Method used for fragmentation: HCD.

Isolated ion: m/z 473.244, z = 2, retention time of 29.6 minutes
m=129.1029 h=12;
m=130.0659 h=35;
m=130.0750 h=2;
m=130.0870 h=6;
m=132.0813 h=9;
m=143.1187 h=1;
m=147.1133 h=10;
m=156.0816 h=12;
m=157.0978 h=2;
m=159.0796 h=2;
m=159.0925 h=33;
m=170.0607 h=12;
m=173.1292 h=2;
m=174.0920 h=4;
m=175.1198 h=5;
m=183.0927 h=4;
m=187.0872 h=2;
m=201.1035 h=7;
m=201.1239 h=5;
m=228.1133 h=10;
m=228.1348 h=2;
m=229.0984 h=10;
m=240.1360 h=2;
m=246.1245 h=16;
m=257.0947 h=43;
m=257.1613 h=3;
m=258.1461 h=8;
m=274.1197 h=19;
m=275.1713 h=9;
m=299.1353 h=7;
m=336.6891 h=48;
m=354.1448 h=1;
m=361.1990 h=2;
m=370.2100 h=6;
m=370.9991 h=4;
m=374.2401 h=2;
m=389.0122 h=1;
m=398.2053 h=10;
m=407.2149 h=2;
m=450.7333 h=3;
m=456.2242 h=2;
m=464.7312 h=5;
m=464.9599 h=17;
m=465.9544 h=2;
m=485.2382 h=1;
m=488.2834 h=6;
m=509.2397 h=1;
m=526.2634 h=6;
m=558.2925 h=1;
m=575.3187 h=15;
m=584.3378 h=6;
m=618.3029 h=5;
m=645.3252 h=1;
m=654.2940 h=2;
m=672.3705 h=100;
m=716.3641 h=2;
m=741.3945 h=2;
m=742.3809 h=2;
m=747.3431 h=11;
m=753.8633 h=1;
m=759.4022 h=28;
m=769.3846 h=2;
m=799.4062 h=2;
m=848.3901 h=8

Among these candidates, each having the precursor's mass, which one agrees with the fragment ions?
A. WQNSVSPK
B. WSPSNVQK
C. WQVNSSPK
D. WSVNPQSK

B, WSPSNVQK.

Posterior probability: 99%
Annotation:
* 129.1029 = y1-H2O
* 130.0870 = y1-NH3
* 147.1133 = y1
* 159.0925 = imm. W
* 228.1348 = internal VQ
* 246.1245 = a2
* 257.1613 = y2-H2O
* 258.1461 = y2-NH3
* 274.1197 = b2
* 275.1713 = y2
* 299.1353 = internal PSN
* 336.6891 = y6 2+
* 374.2401 = y3
* 398.2053 = internal PSNV
* 464.7312 = parent-NH3 2+
* 488.2834 = y4
* 526.2634 = internal PSNVQ
* 558.2925 = y5-NH3
* 575.3187 = y5
* 654.2940 = b6-NH3
* 672.3705 = y6
* 741.3945 = y7-H2O
* 742.3809 = y7-NH3
* 759.4022 = y7